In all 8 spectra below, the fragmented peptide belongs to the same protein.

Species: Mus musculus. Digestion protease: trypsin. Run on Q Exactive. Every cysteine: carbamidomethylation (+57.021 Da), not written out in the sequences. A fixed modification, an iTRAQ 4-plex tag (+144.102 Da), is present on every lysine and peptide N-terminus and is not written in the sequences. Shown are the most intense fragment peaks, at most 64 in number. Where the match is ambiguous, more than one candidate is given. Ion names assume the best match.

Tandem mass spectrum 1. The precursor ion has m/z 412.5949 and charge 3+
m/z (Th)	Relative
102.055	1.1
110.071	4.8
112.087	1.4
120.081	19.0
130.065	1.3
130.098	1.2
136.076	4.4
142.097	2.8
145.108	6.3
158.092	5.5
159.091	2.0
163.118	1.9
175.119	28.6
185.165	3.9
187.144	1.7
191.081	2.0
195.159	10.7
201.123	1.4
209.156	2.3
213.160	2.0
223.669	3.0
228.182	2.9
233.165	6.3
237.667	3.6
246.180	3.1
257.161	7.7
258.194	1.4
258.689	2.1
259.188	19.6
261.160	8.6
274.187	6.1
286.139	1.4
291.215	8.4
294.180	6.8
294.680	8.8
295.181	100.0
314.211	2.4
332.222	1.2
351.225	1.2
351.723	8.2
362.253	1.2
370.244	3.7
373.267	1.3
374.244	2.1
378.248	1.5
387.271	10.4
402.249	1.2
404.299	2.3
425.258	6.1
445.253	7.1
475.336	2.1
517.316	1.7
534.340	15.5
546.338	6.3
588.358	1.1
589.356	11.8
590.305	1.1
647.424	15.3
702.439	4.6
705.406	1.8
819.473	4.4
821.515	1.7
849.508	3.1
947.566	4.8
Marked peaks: y1 = 175.119; y2 = 274.187; y3 = 387.271; y4 = 534.340; y5 = 647.424; y7 = 819.473; b1++ = 209.156; b2++ = 237.667; b3 = 589.356; b3++ = 295.181; b4 = 702.439; b4++ = 351.723; b5 = 849.508; b5++ = 425.258; y1-NH3 = 158.092; y2-NH3 = 257.161; y3-NH3 = 370.244; y4-NH3 = 517.316; a5 = 821.515; internal-LV-CO = 185.165; internal-LV = 213.160; internal-IF-CO = 233.165; internal-IF = 261.160; internal-GDI = 286.139; internal-IFL = 374.244; immonium R-NH3 = 112.087; immonium F = 120.081; intact tag = 145.108
What it could be:
  KGDIFLVR | 0.99

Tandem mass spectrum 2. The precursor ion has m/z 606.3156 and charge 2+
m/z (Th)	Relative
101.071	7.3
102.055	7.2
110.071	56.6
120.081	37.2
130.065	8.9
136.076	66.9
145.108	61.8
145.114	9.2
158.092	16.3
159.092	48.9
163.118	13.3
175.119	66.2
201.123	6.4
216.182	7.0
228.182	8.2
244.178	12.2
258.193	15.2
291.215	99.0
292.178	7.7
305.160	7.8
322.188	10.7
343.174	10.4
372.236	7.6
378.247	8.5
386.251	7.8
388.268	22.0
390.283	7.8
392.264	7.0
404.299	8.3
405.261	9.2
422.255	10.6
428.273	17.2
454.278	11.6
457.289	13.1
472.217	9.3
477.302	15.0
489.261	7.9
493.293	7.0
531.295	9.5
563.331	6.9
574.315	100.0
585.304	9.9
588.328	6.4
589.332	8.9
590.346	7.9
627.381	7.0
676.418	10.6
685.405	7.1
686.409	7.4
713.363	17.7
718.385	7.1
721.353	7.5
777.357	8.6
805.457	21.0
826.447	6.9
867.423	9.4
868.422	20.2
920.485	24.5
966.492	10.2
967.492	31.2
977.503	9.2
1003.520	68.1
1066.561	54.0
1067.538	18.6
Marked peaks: y1 = 175.119; y2 = 322.188; y4 = 563.331; y5 = 676.418; y6 = 805.457; y7 = 920.485; b5 = 777.357; y1-NH3 = 158.092; y2-NH3 = 305.160; b2-CH4SO = 343.174; b3-CH4SO = 472.217; b4-CH4SO = 585.304; b5-CH4SO = 713.363; b6-CH4SO = 826.447; precursor-CH4SO++ = 574.315; immonium Q = 101.071; immonium E = 102.055; immonium F = 120.081; intact tag = 145.108
What it could be:
  M(ox)DELQLFR | 0.99

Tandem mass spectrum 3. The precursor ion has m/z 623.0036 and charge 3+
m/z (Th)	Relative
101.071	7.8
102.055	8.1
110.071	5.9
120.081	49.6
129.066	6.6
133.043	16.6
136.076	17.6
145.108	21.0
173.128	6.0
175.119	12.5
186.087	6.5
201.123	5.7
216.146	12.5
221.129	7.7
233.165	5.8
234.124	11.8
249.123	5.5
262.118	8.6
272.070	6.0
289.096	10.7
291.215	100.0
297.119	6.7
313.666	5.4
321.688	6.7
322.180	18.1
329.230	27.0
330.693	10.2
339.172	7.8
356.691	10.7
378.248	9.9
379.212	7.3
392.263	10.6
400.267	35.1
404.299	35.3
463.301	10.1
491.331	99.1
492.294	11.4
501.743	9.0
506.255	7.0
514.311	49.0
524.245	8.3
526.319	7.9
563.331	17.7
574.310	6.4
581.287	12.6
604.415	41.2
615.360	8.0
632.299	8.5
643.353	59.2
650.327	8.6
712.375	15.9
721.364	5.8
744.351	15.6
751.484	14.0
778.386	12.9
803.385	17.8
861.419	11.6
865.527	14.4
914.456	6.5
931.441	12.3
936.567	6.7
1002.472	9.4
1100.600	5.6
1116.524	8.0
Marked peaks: y1 = 291.215; y2 = 404.299; y3 = 491.331; y4 = 604.415; y5 = 751.484; y6 = 865.527; y7 = 936.567; b1 = 216.146; b2 = 329.230; b3 = 400.267; b4 = 514.311; b5 = 643.353; b6 = 803.385; b7 = 931.441; b8 = 1002.472; b9 = 1116.524; a5 = 615.360; internal-IS-CO = 173.128; internal-AN = 186.087; internal-IS = 201.123; internal-NF-CO = 234.124; internal-NF = 262.118; internal-CQ = 289.096; immonium Q = 101.071; immonium E = 102.055; immonium F = 120.081; immonium C(cam) = 133.043; intact tag = 145.108
What it could be:
  AIANECQANFISIK | 0.99

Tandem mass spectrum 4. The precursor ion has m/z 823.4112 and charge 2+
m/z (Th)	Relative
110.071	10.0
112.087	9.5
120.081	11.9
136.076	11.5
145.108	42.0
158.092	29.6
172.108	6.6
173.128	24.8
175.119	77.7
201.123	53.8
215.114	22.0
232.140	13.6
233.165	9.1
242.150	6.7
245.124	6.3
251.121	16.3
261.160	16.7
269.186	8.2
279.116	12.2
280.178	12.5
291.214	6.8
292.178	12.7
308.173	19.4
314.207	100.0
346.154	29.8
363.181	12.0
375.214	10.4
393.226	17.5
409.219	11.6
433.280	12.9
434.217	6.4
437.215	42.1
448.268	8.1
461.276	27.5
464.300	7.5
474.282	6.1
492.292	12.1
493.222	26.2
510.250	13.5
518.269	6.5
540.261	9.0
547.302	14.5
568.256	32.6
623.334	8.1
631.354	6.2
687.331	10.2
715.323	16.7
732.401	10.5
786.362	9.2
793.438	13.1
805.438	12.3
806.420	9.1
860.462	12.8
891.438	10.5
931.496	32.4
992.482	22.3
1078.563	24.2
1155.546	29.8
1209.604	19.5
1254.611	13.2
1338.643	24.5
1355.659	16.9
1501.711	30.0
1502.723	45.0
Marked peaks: y1 = 175.119; y4 = 518.269; y5 = 631.354; y6 = 732.401; y7 = 860.462; y8 = 931.496; y9 = 1078.563; y10 = 1209.604; y11 = 1338.643; b1 = 308.173; b2 = 437.215; b3 = 568.256; b4 = 715.323; b5 = 786.362; y1-NH3 = 158.092; y2-NH3 = 245.124; a1 = 280.178; a2 = 409.219; a3 = 540.261; a4 = 687.331; immonium R-NH3 = 112.087; immonium F = 120.081; immonium Y = 136.076; intact tag = 145.108
What it could be:
  YEMFAQTLQQSR | 0.99

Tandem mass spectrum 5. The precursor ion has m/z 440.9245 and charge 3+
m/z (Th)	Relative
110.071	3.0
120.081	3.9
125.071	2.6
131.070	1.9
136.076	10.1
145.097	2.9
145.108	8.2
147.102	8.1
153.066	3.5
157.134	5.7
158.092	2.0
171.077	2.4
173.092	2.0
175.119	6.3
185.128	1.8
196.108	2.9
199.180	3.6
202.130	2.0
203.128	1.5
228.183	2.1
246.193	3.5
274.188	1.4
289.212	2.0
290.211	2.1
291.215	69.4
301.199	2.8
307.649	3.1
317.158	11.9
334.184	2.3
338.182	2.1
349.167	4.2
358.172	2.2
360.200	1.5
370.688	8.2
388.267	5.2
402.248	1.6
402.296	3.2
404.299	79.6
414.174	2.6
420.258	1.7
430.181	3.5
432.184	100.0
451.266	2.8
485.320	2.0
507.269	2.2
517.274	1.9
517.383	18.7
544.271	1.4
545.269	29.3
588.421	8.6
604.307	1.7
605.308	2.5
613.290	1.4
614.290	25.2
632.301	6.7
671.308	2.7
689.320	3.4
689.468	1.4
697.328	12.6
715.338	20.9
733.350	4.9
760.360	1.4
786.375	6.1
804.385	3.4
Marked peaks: y1 = 291.215; y2 = 404.299; y3 = 517.383; y4 = 588.421; y5 = 689.468; b1 = 202.130; b2 = 317.158; b3 = 432.184; b4 = 545.269; b5 = 632.301; b6 = 733.350; b7 = 804.385; y1-NH3 = 274.188; b3-H2O = 414.174; b5-H2O = 614.290; b6-H2O = 715.338; b7-H2O = 786.375; a4 = 517.274; a5 = 604.307; internal-TA-CO = 145.097; internal-AI-CO = 157.134; internal-TA = 173.092; internal-AI = 185.128; intact tag = 145.108
What it could be:
  GDDLSTAILK | 0.99

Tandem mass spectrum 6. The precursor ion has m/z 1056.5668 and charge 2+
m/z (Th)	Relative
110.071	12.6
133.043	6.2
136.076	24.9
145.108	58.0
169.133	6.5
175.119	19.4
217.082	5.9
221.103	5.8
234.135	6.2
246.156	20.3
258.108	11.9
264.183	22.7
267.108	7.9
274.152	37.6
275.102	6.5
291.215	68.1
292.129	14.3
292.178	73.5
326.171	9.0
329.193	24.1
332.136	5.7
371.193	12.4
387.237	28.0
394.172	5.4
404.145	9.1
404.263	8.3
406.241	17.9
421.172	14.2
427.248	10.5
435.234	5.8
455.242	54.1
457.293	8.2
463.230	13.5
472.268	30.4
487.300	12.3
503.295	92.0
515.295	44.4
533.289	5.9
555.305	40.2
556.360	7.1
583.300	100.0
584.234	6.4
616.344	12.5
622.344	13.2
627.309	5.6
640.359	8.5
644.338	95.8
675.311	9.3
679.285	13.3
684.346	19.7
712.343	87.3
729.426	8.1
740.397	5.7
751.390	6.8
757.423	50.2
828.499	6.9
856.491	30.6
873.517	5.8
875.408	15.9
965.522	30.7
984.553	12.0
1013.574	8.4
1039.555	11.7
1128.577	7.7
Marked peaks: y1 = 291.215; y2 = 406.241; y3 = 503.295; y4 = 640.359; y7 = 965.522; y8 = 1128.577; b1 = 274.152; b2 = 387.237; b3 = 515.295; b4 = 644.338; b5 = 757.423; b6 = 856.491; b7 = 984.553; y4-H2O = 622.344; y5-H2O = 751.390; b4-NH3 = 627.309; b5-NH3 = 740.397; a1 = 246.156; a3 = 487.300; a4 = 616.344; a5 = 729.426; a6 = 828.499; internal-QE = 258.108; internal-EH = 267.108; internal-QY = 292.129; internal-PVE = 326.171; internal-LQE = 371.193; internal-PVEH = 463.230; internal-PVEHPD = 675.311; immonium H = 110.071; immonium Y = 136.076; intact tag = 145.108
What it could be:
  ELQELVQYPVEHPDK | 0.99

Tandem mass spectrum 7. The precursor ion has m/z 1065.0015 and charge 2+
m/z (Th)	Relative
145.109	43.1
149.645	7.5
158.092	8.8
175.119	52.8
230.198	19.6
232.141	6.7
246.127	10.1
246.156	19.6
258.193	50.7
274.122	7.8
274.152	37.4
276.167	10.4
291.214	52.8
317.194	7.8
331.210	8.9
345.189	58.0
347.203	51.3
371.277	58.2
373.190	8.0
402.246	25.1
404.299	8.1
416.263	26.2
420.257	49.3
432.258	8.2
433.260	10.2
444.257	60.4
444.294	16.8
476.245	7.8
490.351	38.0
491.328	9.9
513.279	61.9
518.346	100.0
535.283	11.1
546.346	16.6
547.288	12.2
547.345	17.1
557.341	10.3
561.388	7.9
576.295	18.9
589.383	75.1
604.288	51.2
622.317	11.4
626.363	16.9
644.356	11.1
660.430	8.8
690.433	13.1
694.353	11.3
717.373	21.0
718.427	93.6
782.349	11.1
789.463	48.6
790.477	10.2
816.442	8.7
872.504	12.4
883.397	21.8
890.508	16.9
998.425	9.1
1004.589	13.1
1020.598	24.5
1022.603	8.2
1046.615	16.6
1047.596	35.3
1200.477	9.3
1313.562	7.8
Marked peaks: y1 = 291.214; y2 = 420.257; y3 = 535.283; y4 = 622.317; y5 = 782.349; y6 = 883.397; y7 = 998.425; y9 = 1200.477; y10 = 1313.562; b1 = 274.152; b2 = 345.189; b3 = 444.257; b4 = 604.288; b5 = 717.373; b6 = 816.442; y2-H2O = 402.246; a1 = 246.156; a2 = 317.194; a3 = 416.263; a4 = 576.295; internal-VCI = 373.190; intact tag = 145.109
What it could be:
  EAVCIVLSDDTCSDEK | 0.99

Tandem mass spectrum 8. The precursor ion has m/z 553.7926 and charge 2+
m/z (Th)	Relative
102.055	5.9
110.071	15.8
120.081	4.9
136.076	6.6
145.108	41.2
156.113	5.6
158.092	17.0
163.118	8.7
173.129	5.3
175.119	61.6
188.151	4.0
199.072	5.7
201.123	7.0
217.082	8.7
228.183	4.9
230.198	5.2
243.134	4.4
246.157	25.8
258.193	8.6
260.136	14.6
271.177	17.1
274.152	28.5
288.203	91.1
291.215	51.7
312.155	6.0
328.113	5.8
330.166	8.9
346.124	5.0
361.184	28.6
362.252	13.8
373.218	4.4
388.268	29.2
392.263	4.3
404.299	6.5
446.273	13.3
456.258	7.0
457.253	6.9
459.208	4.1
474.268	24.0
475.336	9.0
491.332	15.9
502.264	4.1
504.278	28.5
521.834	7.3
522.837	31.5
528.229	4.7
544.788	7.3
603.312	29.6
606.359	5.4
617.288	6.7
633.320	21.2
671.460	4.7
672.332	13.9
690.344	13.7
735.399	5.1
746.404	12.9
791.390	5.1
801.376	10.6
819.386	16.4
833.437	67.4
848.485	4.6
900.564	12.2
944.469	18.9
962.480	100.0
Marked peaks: y1 = 175.119; y2 = 288.203; y4 = 504.278; y5 = 633.320; y6 = 746.404; y7 = 833.437; b1 = 274.152; b2 = 361.184; b3 = 474.268; b4 = 603.312; b5 = 690.344; b6 = 819.386; y1-NH3 = 158.092; y2-NH3 = 271.177; b3-H2O = 456.258; b5-H2O = 672.332; b6-H2O = 801.376; a1 = 246.157; a3 = 446.273; a6 = 791.390; precursor-H2O++ = 544.788; internal-SI-CO = 173.129; internal-ES-H2O = 199.072; internal-SI = 201.123; internal-ES = 217.082; internal-IE = 243.134; internal-SIE-H2O = 312.155; internal-ESE-H2O = 328.113; internal-SIE = 330.166; internal-ESE = 346.124; internal-IESE = 459.208; immonium E = 102.055; intact tag = 145.108
What it could be:
  ESIESEIR | 0.99

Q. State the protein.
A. Transitional endoplasmic reticulum ATPase (Vcp, Q01853).

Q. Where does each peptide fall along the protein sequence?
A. GDDLSTAILK (9-18), MDELQLFR (46-53), EAVCIVLSDDTCSDEK (66-81), KGDIFLVR (148-155), ELQELVQYPVEHPDK (488-502), AIANECQANFISIK (530-543), ESIESEIR (701-708), YEMFAQTLQQSR (755-766).

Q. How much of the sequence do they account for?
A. covered=91; length=806 residues; coverage=11%